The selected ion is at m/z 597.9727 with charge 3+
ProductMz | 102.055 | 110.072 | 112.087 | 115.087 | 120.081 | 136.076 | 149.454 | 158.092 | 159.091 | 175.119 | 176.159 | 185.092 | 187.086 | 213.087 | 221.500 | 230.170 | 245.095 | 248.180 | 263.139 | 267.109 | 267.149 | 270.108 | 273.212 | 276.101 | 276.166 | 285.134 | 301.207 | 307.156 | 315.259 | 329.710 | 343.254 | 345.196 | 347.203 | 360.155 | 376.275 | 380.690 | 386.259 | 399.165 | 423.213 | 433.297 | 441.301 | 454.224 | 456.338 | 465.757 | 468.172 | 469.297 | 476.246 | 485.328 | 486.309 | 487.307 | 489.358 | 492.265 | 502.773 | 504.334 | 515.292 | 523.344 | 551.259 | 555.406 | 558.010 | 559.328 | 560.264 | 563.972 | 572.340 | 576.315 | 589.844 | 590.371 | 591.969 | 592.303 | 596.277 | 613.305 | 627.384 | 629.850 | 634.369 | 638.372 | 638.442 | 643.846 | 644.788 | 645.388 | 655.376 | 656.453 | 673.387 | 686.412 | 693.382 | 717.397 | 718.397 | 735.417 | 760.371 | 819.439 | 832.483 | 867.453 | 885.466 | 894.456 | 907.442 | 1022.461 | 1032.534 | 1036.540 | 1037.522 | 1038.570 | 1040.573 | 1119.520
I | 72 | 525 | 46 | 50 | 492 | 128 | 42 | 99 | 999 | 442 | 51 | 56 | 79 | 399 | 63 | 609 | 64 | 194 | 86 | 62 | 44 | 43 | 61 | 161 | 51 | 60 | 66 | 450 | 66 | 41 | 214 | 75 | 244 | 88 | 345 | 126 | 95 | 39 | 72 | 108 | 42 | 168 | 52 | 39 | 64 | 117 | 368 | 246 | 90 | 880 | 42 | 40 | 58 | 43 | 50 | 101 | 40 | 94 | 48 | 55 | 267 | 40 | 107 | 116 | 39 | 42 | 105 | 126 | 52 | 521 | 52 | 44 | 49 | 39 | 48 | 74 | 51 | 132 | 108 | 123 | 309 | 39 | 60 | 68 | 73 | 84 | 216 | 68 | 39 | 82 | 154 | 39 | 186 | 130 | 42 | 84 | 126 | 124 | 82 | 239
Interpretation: EK[+229.1629]WPDFFHEATR, confident, 99%
Formula: C81[13C]4H119N20[15N]O22; Calculated monoisotopic mass: 1790.8943 Da; Precursor error: +1.1 ppm; From protein: Methylenetetrahydrofolate reductase (metF, A0A6P1ZMM6); Measured neutral mass: 1790.896 Da
What each peak is: a1 = 102.055, H immonium = 110.072, R-NH3 immonium = 112.087, F immonium = 120.081, y1-NH3 = 158.092, W immonium = 159.091, y1 = 175.119, int. PD-CO = 185.092, int. PD = 213.087, tag ion = 230.170, int. HE = 267.109, y2 = 276.166, int. FH = 285.134, y5(2+) = 307.156, y3 = 347.203, int. PDF = 360.155, y6(2+) = 380.690, int. WPD = 399.165, y7(2+) = 454.224, b2-H2O = 469.297, y4 = 476.246, b2 = 487.307, y9-H2O(2+) = 551.259, y9(2+) = 560.264, precursor-H2O(3+) = 591.969, precursor-H2O(3+) 13C = 592.303, y5-NH3 = 596.277, y5 = 613.305, y10-NH3(2+) = 644.788, a3 = 645.388, b3-H2O = 655.376, b3 = 673.387, y6 = 760.371, b5-H2O = 867.453, b5 = 885.466, y7 = 907.442, y8 = 1022.461, b6 = 1032.534, y9 = 1119.520

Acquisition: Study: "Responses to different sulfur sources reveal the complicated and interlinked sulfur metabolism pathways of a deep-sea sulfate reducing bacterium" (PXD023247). This sample is of Oceanidesulfovibrio marinus origin. Recorded for this sample: run type: fraction series; strain: CS1; material: cells. Protease for the digest: trypsin. Setup: Q Exactive Plus, HCD.